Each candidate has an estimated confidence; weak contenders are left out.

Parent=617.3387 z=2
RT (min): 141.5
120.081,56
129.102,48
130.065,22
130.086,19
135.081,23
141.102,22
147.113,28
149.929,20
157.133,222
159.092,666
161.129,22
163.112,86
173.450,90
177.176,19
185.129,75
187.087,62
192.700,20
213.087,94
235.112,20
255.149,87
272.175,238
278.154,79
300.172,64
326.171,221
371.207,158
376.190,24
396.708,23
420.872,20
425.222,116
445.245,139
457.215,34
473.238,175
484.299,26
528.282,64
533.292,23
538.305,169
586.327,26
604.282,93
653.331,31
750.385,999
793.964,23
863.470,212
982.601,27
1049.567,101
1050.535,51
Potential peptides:
1. ALWIPDLFMK (99%)
Mods: none | Molecular formula: C61H92N12O13S | Calculated monoisotopic mass: 1232.6628 Da | Error: +0.1 ppm | Share of listed intensity explained: 78% | Bond coverage: 8 of 9 | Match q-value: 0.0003 | Protein match: Ribonucleoside-diphosphate reductase large subunit (RRM1, P23921) | Location: 331-340 | Species: Homo sapiens | Precursor neutral mass: 1232.663 Da | Specificity: one end was not made by the enzyme
Fragment annotation: y6+ = 750.385, imm. W = 159.092, int. LW-CO = 272.175, a2+ = 157.133, int. IPD = 326.171, y7+ = 863.470, int. PDLF = 473.238, y4+ = 538.305, b3+ = 371.207, y3+ = 425.222, int. PD = 213.087, int. PDLFM = 604.282, y2+ = 278.154, b2+ = 185.129, int. LW = 300.172, imm. F = 120.081, y1-H2O+ = 129.102, y5+ = 653.331, y1+ = 147.113, y1-NH3+ = 130.086

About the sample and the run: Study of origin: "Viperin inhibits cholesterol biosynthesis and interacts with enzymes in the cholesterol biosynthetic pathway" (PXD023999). Organism(s): Homo sapiens. The sample: strain: HEK293T; material: cells; genotype: 3x-FLAG empty vector; treatment: anti-FLAG pull-down; extract: anti-FLAG immunoprecipitation. The sample was digested using trypsin. For these measurements the instrument was Orbitrap Fusion and fragmentation was done by HCD.